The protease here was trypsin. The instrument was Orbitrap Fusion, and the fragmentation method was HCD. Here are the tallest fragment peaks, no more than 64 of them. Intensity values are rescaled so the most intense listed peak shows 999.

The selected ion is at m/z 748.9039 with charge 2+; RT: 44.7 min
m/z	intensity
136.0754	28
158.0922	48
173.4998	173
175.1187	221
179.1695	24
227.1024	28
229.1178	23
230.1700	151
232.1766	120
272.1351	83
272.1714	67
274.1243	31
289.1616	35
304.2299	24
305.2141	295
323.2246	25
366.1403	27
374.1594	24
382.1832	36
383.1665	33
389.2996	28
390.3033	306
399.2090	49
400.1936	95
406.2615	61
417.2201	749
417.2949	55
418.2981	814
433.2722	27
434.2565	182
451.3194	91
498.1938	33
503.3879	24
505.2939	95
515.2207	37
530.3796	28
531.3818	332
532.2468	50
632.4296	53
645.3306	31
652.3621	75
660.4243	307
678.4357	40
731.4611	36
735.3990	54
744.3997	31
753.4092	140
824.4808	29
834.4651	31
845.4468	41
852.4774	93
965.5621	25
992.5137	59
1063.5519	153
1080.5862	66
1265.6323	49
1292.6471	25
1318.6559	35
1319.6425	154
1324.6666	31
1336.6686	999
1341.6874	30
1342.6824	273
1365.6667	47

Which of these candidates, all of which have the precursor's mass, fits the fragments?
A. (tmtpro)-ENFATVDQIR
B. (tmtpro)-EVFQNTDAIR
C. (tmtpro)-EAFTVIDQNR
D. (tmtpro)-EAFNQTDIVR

Option C: (tmtpro)-EAFTVIDQNR.

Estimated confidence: 99%
Peak assignments: y1 175.12, y2 289.16, y3 417.22, y4 532.25, y5 645.33, y6 744.40, y7 845.45, y8 992.51, y9 1063.55, b1 434.26, b2 505.29, b3 652.36, b4 753.41, b5 852.48, b6 965.56, b7 1080.59, y1-NH3 158.09, y2-NH3 272.14, y3-H2O 399.21, y3-NH3 400.19, y4-NH3 515.22, b4-H2O 735.40, b5-H2O 834.47, a1 406.26, a5 824.48, cleaved tag 305.21